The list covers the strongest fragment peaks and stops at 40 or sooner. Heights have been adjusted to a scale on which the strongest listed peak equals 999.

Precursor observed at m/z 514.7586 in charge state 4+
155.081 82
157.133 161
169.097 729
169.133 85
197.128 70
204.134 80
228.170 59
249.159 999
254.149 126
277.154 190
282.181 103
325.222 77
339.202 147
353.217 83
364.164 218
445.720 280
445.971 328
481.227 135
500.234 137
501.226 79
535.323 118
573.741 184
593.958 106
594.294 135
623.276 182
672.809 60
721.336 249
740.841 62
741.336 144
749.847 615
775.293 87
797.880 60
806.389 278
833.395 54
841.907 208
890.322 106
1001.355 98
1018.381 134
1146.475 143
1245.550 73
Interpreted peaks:
mz,ion
204.134,y(2) +GK
364.164,y(3) +C[Carbamidomethyl]
501.226,y(4) +H
775.293,y(6) +C[Carbamidomethyl]N
890.322,y(7) +D
1018.381,y(8) +Q
1146.475,y(9) +K
573.741,y(9)(2+)
1245.550,y(10) +V
623.276,y(10)(2+)
672.809,y(11)(2+) +V
721.336,y(12)(2+) +P
481.227,y(12)(3+)
749.847,y(13)(2+) +G
500.234,y(13)(3+)
806.389,y(14)(2+) +I
841.907,y(15)(2+) +A
593.958,y(16)(3+) +P
445.720,y(16)(4+)
277.154,b(2) +YL
1001.355,y(8)-17
740.841,y(13)-18(2+)
741.336,y(13)-17(2+)
797.880,y(14)-17(2+)
833.395,y(15)-17(2+)
249.159,a(2)
155.081,int. GP
169.097,int. PA
169.133,int. PV-28
197.128,int. PV
228.170,int. VK
254.149,int. GPV
282.181,int. LPA
339.202,int. PAIG
353.217,int. GPVV
535.323,int. PAIGPV
445.971,y(16)(4+) isotope
594.294,y(16)(3+) isotope
Putative peptide: YLPAIGPVVKQDC[Carbamidomethyl]NHC[Carbamidomethyl]GK
Confidence in the match: very strong
Other contenders: -
Modified residues: carbamidomethylation on C13 and carbamidomethylation on C16
Molecular formula: C89H142N26O26S2
Monoisotopic mass: 2055.0030 Da
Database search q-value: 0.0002
Precursor neutral mass: 2055.005 Da
Stretches of unproven order: Y1-L2, C13-N14, G17-K18

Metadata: Protein digestion was performed with trypsin. The instrument in this experiment was Q Exactive.